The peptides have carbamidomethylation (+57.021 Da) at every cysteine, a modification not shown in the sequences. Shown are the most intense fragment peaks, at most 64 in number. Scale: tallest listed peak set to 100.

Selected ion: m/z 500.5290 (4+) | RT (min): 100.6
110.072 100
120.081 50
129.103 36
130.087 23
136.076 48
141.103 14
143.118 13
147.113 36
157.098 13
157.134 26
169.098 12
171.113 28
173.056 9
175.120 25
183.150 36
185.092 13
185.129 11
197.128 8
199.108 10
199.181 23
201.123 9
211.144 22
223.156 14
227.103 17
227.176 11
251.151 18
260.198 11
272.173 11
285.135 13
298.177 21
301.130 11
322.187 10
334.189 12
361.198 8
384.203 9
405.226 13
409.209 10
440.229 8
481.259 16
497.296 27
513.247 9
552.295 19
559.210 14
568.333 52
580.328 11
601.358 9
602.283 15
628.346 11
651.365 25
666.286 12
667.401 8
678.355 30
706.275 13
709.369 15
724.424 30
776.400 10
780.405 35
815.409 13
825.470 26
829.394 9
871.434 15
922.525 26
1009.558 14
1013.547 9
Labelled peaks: immonium H at 110.072, immonium F at 120.081, y1-H2O at 129.103, y1-NH3 at 130.087, a2 at 141.103, VA-CO internal at 143.118, y1 at 147.113, GV internal at 157.098, b2 at 169.098, VA internal at 171.113, PL-CO internal at 183.150, SP internal at 185.092, PV internal at 197.128, PT internal at 199.108, LS internal at 201.123, PL internal at 211.144, EP internal at 227.103, HF internal at 285.135, PLS internal at 298.177, PVH internal at 334.189, VHF internal at 384.203, b4 at 405.226, PVHF internal at 481.259, y4 at 497.296, HFVE internal at 513.247, b5 at 552.295, y5 at 568.333, PVHFV internal at 580.328, b6 at 651.365, y6 at 667.401, PVHFVE internal at 709.369, y7 at 724.424, b7 at 780.405, y8 at 825.470, y9 at 922.525, y10 at 1009.558
Peptide: APVHFVEPLSPTGVAGHRK
Reliability: high
Mods: none; Error: +3.5 ppm; Intensity explained: 66%; Protein match: Calmodulin-regulated spectrin-associated protein 1 (CAMSAP1, Q5T5Y3); Organism: Homo sapiens; Neutral mass: 1998.087 Da; Order not shown by the fragments: A1-P2, V3-H4, P8-L9, G16-R18

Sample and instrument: Organism of origin: Homo sapiens. The sample: strain: HEK293T; material: cells; method: Q Exactive, data-dependent MS/MS. Digestion protease: trypsin. Fragmentation mode: HCD.